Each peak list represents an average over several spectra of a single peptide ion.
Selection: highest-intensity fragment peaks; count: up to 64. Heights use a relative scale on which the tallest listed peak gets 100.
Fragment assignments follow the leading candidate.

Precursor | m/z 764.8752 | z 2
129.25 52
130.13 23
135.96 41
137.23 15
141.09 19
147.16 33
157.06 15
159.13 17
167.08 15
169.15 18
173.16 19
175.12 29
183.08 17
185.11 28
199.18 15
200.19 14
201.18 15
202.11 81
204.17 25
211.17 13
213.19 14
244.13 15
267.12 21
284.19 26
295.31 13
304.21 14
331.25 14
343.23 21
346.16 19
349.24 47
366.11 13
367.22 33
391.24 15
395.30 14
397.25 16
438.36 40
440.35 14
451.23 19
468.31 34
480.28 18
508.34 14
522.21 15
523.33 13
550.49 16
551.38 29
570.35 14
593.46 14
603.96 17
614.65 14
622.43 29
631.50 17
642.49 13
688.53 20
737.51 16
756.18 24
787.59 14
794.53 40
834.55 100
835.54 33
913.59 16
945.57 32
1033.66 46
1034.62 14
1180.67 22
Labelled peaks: 147.16 y1 +K, 204.17 y2 +G, 367.22 y3 +Y, 438.36 y4 +A, 551.38 y5 +L, 622.43 y6 +A, 737.51 y7 +D, 834.55 y8 +P, 1033.66 y10 +AQ, 1180.67 y11 +F, 202.11 b2 +SN, 349.24 b3 +F, 129.25 y1-H2O, 945.57 y9-NH3, 185.11 b2-NH3, 331.25 b3-H2O, 468.31 a4, 756.18 parent-H2O++, 135.96 immonium Y, 835.54 y8 isotope, 1034.62 y10 isotope
Candidate: SNFFAQPDALAYGK [confident]
Mods: none
Chemical formula: C71H101N17O21
Explained intensity: 51%
Order taken from the database: S1-N2, A5-Q6

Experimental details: The sample was obtained from Zea mays. Note that fragmentation was by HCD. Fragment tolerance: 0.5 m/z.